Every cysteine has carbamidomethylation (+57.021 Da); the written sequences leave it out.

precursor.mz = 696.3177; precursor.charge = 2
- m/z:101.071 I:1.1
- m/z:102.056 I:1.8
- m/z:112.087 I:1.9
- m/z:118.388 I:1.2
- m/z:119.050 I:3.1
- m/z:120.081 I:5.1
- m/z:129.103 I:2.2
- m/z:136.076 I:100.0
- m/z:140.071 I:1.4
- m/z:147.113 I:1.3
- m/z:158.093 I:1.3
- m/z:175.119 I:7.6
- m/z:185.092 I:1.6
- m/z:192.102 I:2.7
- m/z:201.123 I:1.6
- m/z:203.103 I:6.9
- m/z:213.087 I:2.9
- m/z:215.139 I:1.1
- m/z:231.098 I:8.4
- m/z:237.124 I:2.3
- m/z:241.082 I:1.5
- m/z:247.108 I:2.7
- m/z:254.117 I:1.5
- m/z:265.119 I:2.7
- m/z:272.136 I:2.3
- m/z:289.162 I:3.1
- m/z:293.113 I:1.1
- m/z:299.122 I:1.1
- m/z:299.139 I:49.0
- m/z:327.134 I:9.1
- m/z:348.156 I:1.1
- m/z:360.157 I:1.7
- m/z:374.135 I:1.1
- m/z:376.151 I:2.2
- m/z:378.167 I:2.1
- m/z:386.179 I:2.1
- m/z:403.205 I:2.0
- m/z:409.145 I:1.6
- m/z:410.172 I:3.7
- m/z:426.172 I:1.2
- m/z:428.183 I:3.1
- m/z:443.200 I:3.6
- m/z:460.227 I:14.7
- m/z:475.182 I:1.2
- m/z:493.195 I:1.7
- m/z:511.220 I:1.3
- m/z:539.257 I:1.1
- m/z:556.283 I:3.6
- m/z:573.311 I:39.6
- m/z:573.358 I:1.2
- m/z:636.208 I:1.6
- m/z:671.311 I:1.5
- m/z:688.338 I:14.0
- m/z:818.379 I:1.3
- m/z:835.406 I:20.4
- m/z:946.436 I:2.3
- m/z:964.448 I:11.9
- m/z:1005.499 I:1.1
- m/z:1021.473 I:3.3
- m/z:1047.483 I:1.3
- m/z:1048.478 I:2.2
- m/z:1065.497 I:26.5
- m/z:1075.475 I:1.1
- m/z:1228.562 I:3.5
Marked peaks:
y1 175.119
y2 289.162
y3 403.205
y4 460.227
y5 573.311
y6 688.338
y7 835.406
y8 964.448
y9 1065.497
y10 1228.562
b2 327.134
b3 428.183
y1-NH3 158.093
y2-NH3 272.136
y3-NH3 386.179
y4-NH3 443.200
y5-NH3 556.283
y6-NH3 671.311
y7-NH3 818.379
y8-H2O 946.436
y9-H2O 1047.483
y9-NH3 1048.478
b3-H2O 410.172
a2 299.139
int. TE-CO 203.103
int. TE-H2O 213.087
int. TE 231.098
int. YT-CO 237.124
int. YT-H2O 247.108
int. YT 265.119
int. TEF-H2O 360.157
int. TEF 378.167
int. TEFD 493.195
imm. E 102.056
imm. R-NH3 112.087
imm. F 120.081
imm. Y 136.076
Assignment: YYTEFDLGNNR
Estimated probability: 99%
Modified residues: none
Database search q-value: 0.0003
Observed mass: 1390.621 Da

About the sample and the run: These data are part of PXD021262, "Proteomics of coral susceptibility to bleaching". Conditions of this sample: organism: Montipora capitata; material: coral tissue and skeletal matrix. For digestion, trypsin was used. Precursors were fragmented using HCD; instrument: Q Exactive.